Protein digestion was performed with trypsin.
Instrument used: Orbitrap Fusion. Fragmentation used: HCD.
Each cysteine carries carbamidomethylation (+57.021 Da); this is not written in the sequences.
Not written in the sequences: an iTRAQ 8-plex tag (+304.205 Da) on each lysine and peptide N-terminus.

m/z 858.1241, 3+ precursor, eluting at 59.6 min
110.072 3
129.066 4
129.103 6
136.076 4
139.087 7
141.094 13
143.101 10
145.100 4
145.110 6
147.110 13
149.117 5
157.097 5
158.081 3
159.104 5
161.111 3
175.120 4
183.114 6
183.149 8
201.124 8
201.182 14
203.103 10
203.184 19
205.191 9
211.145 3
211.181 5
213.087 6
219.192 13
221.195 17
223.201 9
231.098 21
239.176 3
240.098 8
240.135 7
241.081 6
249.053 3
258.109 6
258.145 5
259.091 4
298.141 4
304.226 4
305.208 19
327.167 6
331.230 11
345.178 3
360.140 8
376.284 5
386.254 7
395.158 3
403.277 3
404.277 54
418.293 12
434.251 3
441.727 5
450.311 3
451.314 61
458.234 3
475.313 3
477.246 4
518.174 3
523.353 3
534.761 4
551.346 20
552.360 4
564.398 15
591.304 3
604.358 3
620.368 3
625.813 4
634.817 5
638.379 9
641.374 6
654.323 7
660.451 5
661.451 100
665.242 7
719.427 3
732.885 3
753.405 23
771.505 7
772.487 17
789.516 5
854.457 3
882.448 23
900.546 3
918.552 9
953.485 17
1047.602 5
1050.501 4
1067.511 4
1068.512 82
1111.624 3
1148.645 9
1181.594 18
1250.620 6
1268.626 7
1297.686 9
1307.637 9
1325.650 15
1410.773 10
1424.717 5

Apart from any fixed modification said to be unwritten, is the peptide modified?
The answer is no.

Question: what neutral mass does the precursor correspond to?
In daltons, 2571.350, from (m/z − 1.00728) × 3.

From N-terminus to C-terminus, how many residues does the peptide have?
It contains 18 residues.

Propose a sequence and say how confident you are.
VFSDEADLSGVTEEQPLK - firm

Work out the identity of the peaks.
129.10 [internal GV-CO]; 157.10 [internal GV]; 183.11 [internal LS-H2O]; 183.15 [internal PL-CO]; 201.12 [internal LS]; 203.10 [internal TE-CO]; 211.15 [internal PL]; 213.09 [internal TE-H2O]; 231.10 [internal TE]; 240.10 [internal EQ-H2O]; 240.14 [internal LSG-H2O]; 241.08 [internal EE-H2O]; 258.11 [internal EQ]; 258.15 [internal LSG]; 259.09 [internal EE]; 331.23 [y3++]; 345.18 [internal SGVT]; 360.14 [internal TEE]; 376.28 [a1]; 404.28 [b1]; 451.31 [y1]; 523.35 [a2]; 551.35 [b2]; 564.40 [y2]; 620.37 [b3-H2O]; 638.38 [b3]; 661.45 [y3]; 753.41 [b4]; 771.51 [y4-H2O]; 772.49 [y4-NH3]; 789.52 [y4]; 854.46 [a5]; 882.45 [b5]; 900.55 [y5-H2O]; 918.55 [y5]; 953.49 [b6]; 1047.60 [y6]; 1050.50 [b7-H2O]; 1068.51 [b7]; 1148.65 [y7]; 1181.59 [b8]; 1250.62 [b9-H2O]; 1268.63 [b9]; 1307.64 [b10-H2O]; 1325.65 [b10]; 1424.72 [b11]

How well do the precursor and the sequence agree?
The calculated value is m/z 858.1249, and the resulting error is -1.0 ppm.

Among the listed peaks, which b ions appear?
b1, b2, b3, b4, b5, b6, b7, b8, b9, b10 and b11.

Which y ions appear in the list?
y1, y2, y3, y4, y5, y6 and y7.

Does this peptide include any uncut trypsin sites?
None.